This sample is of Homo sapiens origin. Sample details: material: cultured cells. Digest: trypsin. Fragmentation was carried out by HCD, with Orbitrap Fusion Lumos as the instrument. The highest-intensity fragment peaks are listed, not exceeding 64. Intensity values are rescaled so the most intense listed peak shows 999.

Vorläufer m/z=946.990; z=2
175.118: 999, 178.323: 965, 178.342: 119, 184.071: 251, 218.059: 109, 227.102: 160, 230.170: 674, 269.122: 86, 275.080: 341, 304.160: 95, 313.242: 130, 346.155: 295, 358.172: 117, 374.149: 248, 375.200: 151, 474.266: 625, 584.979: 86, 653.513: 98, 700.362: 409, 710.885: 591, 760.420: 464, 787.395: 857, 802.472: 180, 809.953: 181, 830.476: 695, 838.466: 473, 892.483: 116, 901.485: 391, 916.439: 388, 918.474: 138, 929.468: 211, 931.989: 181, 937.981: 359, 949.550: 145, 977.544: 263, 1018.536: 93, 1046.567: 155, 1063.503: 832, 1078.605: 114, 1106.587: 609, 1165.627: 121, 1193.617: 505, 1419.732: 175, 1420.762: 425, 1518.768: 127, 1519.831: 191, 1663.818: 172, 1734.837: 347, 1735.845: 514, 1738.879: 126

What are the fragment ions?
{"175.12": "y(1)", "304.16": "y(2)", "375.20": "y(3)", "474.27": "y(4)", "700.36": "y(6)", "787.40": "y(7)", "916.44": "y(8)", "1063.50": "y(9)", "1420.76": "y(10)", "710.89": "y(10)^2", "1519.83": "y(11)", "760.42": "y(11)^2", "809.95": "y(12)^2", "838.47": "y(13)^2", "918.47": "y(14)^2", "218.06": "b(2)", "275.08": "b(3)", "374.15": "b(4)", "830.48": "b(6)", "977.54": "b(7)", "1106.59": "b(8)", "1193.62": "b(9)", "1518.77": "b(12)", "358.17": "y(3)-17", "346.16": "a(4)", "949.55": "a(7)", "1165.63": "a(9)", "937.98": "precursor-18^2", "227.10": "internal-PE", "230.17": "whole tag"}

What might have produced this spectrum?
{"GC(cam)GVVK(tmt)FESPEVAER": "99%"}

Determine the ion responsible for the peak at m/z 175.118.
mz=175.118; ion=y(1); description=the last residue (R), charge 1+

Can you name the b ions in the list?
b2, b3, b4, b6, b7, b8, b9 and b12.

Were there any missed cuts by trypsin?
Yes; the enzyme missed 1, after K6.

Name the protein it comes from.
Heterogeneous nuclear ribonucleoprotein M (HNRNPM, P52272), residues 693 to 707.